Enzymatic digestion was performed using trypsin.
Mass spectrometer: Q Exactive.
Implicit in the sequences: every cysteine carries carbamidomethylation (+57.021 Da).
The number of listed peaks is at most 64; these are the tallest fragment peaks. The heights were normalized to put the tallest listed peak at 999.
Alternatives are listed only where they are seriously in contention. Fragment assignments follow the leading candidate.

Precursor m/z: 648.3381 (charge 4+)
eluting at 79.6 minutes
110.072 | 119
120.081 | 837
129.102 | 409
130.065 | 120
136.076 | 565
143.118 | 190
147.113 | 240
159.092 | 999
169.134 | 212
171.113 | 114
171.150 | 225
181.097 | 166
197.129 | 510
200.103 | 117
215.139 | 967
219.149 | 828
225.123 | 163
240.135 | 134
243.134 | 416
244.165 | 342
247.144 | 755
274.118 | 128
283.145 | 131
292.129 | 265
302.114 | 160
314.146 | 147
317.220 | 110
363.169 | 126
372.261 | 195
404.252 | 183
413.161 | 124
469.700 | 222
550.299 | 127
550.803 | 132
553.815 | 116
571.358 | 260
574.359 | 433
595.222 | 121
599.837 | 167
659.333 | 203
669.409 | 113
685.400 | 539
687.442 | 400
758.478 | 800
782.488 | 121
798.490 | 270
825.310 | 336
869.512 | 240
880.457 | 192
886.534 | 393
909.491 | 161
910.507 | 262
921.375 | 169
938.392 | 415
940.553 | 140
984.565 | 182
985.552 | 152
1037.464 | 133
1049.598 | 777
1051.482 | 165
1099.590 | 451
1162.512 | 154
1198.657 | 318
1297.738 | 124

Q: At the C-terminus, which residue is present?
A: K = lysine.

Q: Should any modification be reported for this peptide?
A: No reportable modification.

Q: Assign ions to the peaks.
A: 147.113 [y1+ +K], 244.165 [y2+ +P], 372.261 [y3+ +K], 571.358 [y5+ +AQ], 685.400 [y6+ +N], 798.490 [y7+ +L], 984.565 [y8+ +W], 1099.590 [y9+ +D], 550.299 [y9++], 1198.657 [y10+ +V], 599.837 [y10++], 1297.738 [y11+ +V], 243.134 [b2+ +EL], 129.102 [y1-H2O+], 225.123 [b2-H2O+], 1162.512 [b10-H2O+], 215.139 [a2+], 314.146 [internal NAQ], 110.072 [immonium H], 159.092 [immonium W], 550.803 [y9++ M+1]

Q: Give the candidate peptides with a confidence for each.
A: ELITEHNNNDIVVDWLNAQKPK (confident, 99%)

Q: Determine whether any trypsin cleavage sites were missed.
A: It has none.